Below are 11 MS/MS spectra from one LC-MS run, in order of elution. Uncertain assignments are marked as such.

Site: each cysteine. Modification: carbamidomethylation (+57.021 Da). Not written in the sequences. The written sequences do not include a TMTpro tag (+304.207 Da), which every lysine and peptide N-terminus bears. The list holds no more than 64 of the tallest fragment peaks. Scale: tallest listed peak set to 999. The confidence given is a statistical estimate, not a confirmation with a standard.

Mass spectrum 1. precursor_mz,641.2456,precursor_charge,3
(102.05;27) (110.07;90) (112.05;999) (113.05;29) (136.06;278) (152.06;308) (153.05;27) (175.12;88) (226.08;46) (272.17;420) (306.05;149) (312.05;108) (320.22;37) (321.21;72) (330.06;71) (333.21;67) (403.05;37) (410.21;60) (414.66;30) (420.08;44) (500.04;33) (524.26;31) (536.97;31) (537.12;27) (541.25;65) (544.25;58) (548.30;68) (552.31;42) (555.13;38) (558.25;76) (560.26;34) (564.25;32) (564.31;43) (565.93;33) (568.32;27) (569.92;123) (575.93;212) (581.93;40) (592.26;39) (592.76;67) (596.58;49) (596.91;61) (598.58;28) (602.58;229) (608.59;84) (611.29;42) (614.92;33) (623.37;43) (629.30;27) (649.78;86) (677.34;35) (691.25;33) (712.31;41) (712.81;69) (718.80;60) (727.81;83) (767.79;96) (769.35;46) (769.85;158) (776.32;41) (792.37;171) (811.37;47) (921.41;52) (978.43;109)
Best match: NEEDEGHS(+79.97)NSS(+79.97)PR
How sure: highly likely, 90%
Competing matches: NEEDEGHSNS(+79.97)S(+79.97)PR (less likely, 5%)
Positional isomers that this scan does not fully resolve.
Calculated mass: 1920.7213 Da
Interpreted peaks, taking the likeliest candidate: immonium E 102.05, immonium H 110.07, y1 175.12, y2 272.17, b2 548.30, b7 2+ 558.25, b8-H3PO4 2+ 592.76, prec-H3PO4 3+ 608.59, b9-H3PO4 2+ 649.78, b3 677.34, b4 792.37, b5 921.41, b6 978.43

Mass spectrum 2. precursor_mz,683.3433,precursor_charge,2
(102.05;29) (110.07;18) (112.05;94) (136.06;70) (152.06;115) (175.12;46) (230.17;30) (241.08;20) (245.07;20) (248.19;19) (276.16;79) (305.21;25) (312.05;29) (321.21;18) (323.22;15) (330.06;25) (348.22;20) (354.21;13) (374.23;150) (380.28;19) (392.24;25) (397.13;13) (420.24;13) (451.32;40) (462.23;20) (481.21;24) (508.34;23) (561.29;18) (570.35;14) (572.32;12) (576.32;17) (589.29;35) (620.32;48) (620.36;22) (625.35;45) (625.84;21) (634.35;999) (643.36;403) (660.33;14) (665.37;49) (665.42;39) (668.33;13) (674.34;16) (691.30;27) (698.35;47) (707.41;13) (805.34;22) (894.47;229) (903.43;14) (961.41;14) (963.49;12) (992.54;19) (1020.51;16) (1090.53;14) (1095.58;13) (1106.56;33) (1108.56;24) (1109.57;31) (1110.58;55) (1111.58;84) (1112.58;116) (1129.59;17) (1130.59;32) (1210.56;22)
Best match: S(+79.97)PVHVGETR
How sure: almost certain, 99%
Competing matches: n/a
Calculated mass: 1364.6774 Da
Interpreted peaks: immonium E 102.05, immonium H 110.07, y1 175.12, y2 276.16, whole tag 305.21, b4-H3PO4 2+ 354.21, y4 462.23, y5 561.29, b3-H3PO4 570.35, prec-H3PO4 2+ 634.35, b3 668.33, prec-H2O 2+ 674.34, y6 698.35, b4-H3PO4 707.41, y8 894.47, b7-H3PO4 992.54, b7 1090.53

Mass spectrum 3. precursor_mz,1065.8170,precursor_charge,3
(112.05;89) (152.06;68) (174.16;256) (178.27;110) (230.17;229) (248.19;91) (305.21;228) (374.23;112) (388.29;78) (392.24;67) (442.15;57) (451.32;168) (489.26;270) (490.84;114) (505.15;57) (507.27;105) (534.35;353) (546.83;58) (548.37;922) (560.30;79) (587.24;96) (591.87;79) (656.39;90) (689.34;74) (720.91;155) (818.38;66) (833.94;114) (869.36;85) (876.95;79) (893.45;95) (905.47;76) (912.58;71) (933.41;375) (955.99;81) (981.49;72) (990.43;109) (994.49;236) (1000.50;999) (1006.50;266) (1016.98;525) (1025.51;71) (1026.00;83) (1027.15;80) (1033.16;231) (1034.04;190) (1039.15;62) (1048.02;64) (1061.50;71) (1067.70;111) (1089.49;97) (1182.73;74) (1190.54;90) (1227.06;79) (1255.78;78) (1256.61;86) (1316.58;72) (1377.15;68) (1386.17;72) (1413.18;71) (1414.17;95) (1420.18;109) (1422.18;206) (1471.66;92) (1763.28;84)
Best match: S(+79.97)DAEEDGVTGS(+79.97)QDEEDSKPK
How sure: more likely than not, 75%
Competing matches: n/a
Interpreted peaks: whole tag 305.21, y1 451.32, b2-H3PO4 489.26, y3 2+ 490.84, y4 2+ 534.35, y2 548.37, b3-H3PO4 560.30, b2 587.24, y5 2+ 591.87, y6 2+ 656.39, b4-H3PO4 689.34, y7 2+ 720.91, b5-H3PO4 818.38, y9-NH3 2+ 833.94, y10-H3PO4 2+ 876.95, y11-H3PO4 2+ 905.47, b6-H3PO4 933.41, y12-H3PO4 2+ 955.99, b7-H3PO4 990.43, prec-H3PO4 3+ 1033.16, y14-H3PO4 2+ 1034.04, y4 1067.70, b8-H3PO4 1089.49, y5 1182.73, b9-H3PO4 1190.54

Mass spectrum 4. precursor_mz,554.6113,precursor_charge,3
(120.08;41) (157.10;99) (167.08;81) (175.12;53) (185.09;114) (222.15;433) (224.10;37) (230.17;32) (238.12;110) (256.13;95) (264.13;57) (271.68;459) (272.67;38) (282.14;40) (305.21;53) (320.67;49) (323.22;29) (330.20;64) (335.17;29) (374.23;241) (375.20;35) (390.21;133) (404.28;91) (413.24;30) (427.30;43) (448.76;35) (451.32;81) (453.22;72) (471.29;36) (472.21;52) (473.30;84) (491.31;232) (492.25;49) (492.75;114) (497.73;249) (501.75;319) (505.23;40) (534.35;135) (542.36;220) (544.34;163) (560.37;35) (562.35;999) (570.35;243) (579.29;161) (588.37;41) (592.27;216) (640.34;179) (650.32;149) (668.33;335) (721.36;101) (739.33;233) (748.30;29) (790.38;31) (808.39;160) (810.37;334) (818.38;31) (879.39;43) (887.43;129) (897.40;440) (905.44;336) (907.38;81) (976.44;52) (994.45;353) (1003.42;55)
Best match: VSAPPSAASTFS(+79.97)R
How sure: about even, 60%
Competing matches: VSAPPSAAST(+79.97)FSR (less likely, 30%)
Positional isomers that this scan does not fully resolve.
Interpreted peaks, taking the likeliest candidate: immonium F 120.08, y1 175.12, SAP-H2O internal 238.12, SAP internal 256.13, PPS-H2O internal 264.13, PPS internal 282.14, whole tag 305.21, b1 404.28, y9-H3PO4 2+ 453.22, b2-H2O 473.30, b2 491.31, y4-H3PO4 492.25, y10-H3PO4 2+ 501.75, a3 534.35, b3-H2O 544.34, b3 562.35, y5-H3PO4 579.29, y6-H3PO4 650.32, y7-H3PO4 721.36, y6 748.30, y8-H3PO4 808.39, y9-H3PO4 905.44, y9 1003.42

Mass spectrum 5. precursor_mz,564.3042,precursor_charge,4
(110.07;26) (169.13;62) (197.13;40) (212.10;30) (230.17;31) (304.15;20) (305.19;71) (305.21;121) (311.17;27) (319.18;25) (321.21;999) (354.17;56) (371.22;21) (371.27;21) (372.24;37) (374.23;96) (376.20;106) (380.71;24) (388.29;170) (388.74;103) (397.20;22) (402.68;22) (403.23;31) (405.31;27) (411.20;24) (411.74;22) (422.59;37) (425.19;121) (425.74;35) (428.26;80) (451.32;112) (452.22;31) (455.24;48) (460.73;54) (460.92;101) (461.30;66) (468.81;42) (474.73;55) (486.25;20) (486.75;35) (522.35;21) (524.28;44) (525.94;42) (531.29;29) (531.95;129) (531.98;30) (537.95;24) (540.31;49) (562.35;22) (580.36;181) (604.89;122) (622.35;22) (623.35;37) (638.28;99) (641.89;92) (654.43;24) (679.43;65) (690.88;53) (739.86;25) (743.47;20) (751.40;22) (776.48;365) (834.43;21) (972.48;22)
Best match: S(+79.97)PS(+79.97)PNVKPVEK
How sure: almost certain, 98%
Competing matches: n/a
Calculated mass: 2253.1993 Da
Interpreted peaks: whole tag 305.21, PNV internal 311.17, y4 2+ 388.74, y1 451.32, y2-H2O 562.35, y2 580.36, y5 2+ 604.89, b3-H3PO4 638.28, y6 2+ 654.43, y3 679.43, b7-H3PO4 2+ 690.88, b7 2+ 739.86, PNVK internal 743.47, y4 776.48

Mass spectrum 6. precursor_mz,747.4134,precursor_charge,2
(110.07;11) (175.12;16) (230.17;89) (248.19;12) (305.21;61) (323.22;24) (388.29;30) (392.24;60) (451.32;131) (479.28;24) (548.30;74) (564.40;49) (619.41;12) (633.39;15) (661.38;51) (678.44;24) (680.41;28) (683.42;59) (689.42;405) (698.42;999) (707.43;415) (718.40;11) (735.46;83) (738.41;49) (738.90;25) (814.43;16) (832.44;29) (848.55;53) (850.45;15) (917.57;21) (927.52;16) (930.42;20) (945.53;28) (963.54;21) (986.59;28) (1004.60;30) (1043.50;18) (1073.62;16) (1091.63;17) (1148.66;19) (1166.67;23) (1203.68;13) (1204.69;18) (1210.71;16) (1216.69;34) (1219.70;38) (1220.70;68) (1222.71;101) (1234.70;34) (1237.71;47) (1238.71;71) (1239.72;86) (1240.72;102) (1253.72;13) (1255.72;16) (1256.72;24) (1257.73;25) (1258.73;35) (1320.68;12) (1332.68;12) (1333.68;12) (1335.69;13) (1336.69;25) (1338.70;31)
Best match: SSS(+79.97)LGNLK
How sure: almost certain, 98%
Competing matches: n/a
Calculated mass: 1492.8148 Da
Interpreted peaks: whole tag 305.21, b1 392.24, y1 451.32, b2 479.28, b3-H3PO4 548.30, y2 564.40, b4-H3PO4 661.38, y3 678.44, prec-H3PO4 2+ 698.42, b5-H3PO4 718.40, y4 735.46, prec-H2O 2+ 738.41, prec-NH3 2+ 738.90, b6-H3PO4 832.44, y5 848.55, y6-H3PO4 917.57, b6 930.42, b7-H3PO4 945.53, y7-H3PO4 1004.60, b7 1043.50

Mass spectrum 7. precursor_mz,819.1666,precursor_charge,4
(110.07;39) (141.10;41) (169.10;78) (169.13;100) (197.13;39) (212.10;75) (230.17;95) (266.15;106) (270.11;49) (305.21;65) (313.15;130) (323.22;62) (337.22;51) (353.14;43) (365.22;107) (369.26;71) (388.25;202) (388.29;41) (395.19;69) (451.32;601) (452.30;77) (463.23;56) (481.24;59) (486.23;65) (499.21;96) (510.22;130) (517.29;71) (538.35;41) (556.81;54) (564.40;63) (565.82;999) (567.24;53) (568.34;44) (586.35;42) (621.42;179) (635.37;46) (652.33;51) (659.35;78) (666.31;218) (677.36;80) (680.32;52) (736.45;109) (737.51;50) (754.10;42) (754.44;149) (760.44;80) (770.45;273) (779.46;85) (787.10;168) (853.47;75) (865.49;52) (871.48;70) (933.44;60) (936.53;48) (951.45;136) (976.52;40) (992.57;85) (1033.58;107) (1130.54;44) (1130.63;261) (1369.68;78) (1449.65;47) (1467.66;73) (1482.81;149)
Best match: T(+79.97)PTPSTPGDTQPNTPAPVPPAEDGIK
How sure: highly likely, 90%
Competing matches: n/a
Calculated mass: 3272.6463 Da
Interpreted peaks: PA-CO internal 141.10, PA internal 169.10, PV-CO internal 169.13, PV internal 197.13, PN internal 212.10, PAP internal 266.15, PGD internal 270.11, whole tag 305.21, PNT internal 313.15, PAPV internal 365.22, PPAE internal 395.19, y1 451.32, PNTPA internal 481.24, b1 486.23, PGDTQ internal 499.21, PPAED internal 510.22, y7 2+ 517.29, y8-H2O 2+ 556.81, y2 564.40, y8 2+ 565.82, PPAEDG internal 567.24, b3-H3PO4 586.35, y3 621.42, b3-H2O 666.31, y4 736.45, y5 865.49, b6-H3PO4 871.48, y6 936.53, b6-H2O 951.45, y7 1033.58, y8 1130.63, b11-H3PO4 1369.68, b11-H2O 1449.65, b11 1467.66

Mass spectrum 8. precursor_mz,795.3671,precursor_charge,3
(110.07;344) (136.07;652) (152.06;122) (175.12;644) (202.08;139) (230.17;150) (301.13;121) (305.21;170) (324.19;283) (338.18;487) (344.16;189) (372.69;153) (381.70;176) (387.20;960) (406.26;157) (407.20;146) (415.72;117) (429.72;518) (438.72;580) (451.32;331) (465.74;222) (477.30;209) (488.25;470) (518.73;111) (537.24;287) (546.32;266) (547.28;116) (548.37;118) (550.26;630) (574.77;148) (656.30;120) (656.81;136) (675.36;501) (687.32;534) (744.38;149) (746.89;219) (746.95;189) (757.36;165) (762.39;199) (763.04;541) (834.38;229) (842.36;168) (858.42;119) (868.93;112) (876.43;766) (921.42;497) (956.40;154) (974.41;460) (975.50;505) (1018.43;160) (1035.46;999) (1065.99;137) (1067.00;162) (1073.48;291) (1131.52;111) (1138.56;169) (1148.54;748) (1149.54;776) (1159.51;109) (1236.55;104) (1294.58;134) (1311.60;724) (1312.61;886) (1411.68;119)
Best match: TAS(+79.97)ESNVYLNSFHYPDR
How sure: almost certain, 98%
Competing matches: n/a
Calculated mass: 2383.0806 Da
Interpreted peaks: immonium H 110.07, immonium Y 136.07, y1 175.12, SN internal 202.08, HY internal 301.13, whole tag 305.21, y5 2+ 344.16, y3 387.20, b1 406.26, b2 477.30, b3-H3PO4 546.32, y4 550.26, y9 2+ 574.77, y10 2+ 656.30, y10 2+ isotope 656.81, b4-H3PO4 675.36, y5 687.32, b5-H3PO4 762.39, y6 834.38, b5-H2O 842.36, b13-H3PO4 2+ 868.93, b6-H3PO4 876.43, y7 921.42, b6-H2O 956.40, b6 974.41, b7-H3PO4 975.50, y8-NH3 1018.43, y8 1035.46, b7 1073.48, y9-NH3 1131.52, b8-H3PO4 1138.56, y9 1148.54, y9 isotope 1149.54, b8 1236.55, y10-NH3 1294.58, y10 1311.60, y10 isotope 1312.61

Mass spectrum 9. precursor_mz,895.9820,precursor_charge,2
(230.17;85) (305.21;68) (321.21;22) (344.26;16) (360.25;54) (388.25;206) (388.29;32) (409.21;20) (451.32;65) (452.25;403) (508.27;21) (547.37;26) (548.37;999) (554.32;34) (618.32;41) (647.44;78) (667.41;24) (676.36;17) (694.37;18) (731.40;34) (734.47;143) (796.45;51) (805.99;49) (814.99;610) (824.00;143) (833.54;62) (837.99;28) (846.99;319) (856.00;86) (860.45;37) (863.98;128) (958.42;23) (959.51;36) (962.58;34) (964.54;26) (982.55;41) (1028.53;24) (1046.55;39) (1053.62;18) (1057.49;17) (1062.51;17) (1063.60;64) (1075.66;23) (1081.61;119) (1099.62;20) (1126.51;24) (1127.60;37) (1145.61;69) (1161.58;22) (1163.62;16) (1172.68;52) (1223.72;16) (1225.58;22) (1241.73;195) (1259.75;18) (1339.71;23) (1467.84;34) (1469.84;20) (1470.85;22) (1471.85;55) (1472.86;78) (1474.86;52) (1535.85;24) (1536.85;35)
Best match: M(+15.99)PS(+79.97)LEVSVPK
How sure: almost certain, 99%
Competing matches: n/a
Calculated mass: 1789.9546 Da
Interpreted peaks: whole tag 305.21, y1 451.32, b1 452.25, y2 548.37, b3-H3PO4 618.32, y3 647.44, b4-H3PO4 731.40, y4 734.47, y5 833.54, prec-H3PO4 2+ 846.99, b5-H3PO4 860.45, prec-CH4SO 2+ 863.98, b5 958.42, b6-H3PO4 959.51, y6 962.58, b7-H3PO4 1046.55, b6 1057.49, y7 1075.66, b7-H2O 1126.51, b8-H3PO4 1145.61, b8-H2O 1225.58, y9-H3PO4 1241.73, y9 1339.71

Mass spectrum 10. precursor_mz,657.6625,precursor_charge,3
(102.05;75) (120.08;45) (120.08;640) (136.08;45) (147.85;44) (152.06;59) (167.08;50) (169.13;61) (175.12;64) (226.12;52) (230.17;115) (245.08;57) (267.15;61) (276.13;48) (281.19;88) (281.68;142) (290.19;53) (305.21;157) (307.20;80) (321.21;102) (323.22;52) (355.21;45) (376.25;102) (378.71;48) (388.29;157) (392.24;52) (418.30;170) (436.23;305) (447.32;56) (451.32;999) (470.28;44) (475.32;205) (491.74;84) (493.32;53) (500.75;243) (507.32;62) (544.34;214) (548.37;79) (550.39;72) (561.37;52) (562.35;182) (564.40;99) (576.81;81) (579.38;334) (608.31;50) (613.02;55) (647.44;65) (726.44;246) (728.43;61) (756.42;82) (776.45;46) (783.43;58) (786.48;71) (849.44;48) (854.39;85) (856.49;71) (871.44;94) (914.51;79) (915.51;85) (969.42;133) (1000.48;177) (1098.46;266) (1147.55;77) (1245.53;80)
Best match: LGS(+79.97)PDDEFFQK
How sure: almost certain, 98%
Competing matches: n/a
Calculated mass: 1969.9684 Da
Interpreted peaks: immonium E 102.05, immonium F 120.08, DE internal 245.08, FQ internal 276.13, y2-NH3 2+ 281.68, y2 2+ 290.19, whole tag 305.21, y3-NH3 2+ 355.21, b1 418.30, a2 447.32, y1 451.32, b2 475.32, b3-H3PO4 544.34, y2-H2O 561.37, y2-NH3 562.35, y2 579.38, y3 726.44, b5-H3PO4 756.42, b5 854.39, y4-NH3 856.49, b6-H3PO4 871.44, b6 969.42, b7-H3PO4 1000.48, b7 1098.46, b8-H3PO4 1147.55, b8 1245.53

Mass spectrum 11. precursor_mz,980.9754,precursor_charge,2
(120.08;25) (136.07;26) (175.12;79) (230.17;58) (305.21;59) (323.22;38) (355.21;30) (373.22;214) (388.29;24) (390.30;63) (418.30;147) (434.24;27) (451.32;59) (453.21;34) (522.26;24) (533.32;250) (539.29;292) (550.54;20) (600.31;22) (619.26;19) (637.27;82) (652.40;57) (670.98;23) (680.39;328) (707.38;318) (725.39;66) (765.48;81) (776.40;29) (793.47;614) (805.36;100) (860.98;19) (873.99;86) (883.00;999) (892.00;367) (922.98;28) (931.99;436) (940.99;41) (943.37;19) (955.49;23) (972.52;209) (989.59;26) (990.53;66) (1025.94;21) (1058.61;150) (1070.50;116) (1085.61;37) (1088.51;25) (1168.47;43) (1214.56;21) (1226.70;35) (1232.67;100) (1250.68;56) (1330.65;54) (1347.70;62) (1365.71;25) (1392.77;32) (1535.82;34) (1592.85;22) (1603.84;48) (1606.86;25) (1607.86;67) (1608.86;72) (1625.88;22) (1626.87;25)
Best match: IDFIPVS(+79.97)PAPS(+79.97)PTR
How sure: almost certain, 98%
Competing matches: n/a
Calculated mass: 1959.9433 Da
Interpreted peaks: immonium F 120.08, y1 175.12, whole tag 305.21, y3-H2O 355.21, y3 373.22, a1 390.30, b1 418.30, b2 533.32, y5-H3PO4 539.29, y5-H2O 619.26, y5 637.27, a3 652.40, b3 680.39, y7-H3PO4 707.38, a4 765.48, b4 793.47, y7 805.36, prec-H3PO4 2+ 931.99, b6 989.59, b7-H3PO4 1058.61, y10-H3PO4 1070.50, y10 1168.47, b9-H3PO4 1226.70, y12-H3PO4 1330.65

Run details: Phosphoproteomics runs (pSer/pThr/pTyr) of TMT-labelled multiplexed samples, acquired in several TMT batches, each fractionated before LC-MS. Recorded for this sample: fraction: 1. The peptides result from digestion with trypsin. The data were collected using HCD fragmentation.